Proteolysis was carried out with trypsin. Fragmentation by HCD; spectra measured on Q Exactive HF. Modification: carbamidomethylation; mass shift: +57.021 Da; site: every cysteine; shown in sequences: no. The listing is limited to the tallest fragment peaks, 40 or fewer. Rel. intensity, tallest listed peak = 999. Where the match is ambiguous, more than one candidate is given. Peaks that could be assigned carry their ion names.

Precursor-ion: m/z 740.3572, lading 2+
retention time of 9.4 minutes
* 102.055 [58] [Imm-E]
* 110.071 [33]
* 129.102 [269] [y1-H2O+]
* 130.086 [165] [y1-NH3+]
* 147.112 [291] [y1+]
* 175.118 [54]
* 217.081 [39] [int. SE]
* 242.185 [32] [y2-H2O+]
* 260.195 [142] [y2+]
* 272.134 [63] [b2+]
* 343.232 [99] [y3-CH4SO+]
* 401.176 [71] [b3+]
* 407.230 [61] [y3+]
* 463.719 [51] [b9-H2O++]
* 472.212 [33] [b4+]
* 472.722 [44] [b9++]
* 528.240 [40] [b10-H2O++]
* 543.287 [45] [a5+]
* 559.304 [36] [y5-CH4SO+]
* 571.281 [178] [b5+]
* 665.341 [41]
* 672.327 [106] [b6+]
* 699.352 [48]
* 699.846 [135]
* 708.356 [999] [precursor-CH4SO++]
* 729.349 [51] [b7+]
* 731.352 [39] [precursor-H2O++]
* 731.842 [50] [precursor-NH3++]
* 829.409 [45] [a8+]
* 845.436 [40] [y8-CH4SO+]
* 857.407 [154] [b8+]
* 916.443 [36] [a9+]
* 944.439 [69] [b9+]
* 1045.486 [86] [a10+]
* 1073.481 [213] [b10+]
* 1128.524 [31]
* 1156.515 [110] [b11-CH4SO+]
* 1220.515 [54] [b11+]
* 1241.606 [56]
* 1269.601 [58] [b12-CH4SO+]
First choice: RDEAVTGQSEM[Oxidation]LK, probability 0.99
PTMs: oxidation on M11 | Molecular formula: C59H102N18O24S | Calculated monoisotopic mass: 1478.7035 Da | Explained intensity: 91% | Cleavages seen: 11 of 12 | Neutral mass: 1478.700 Da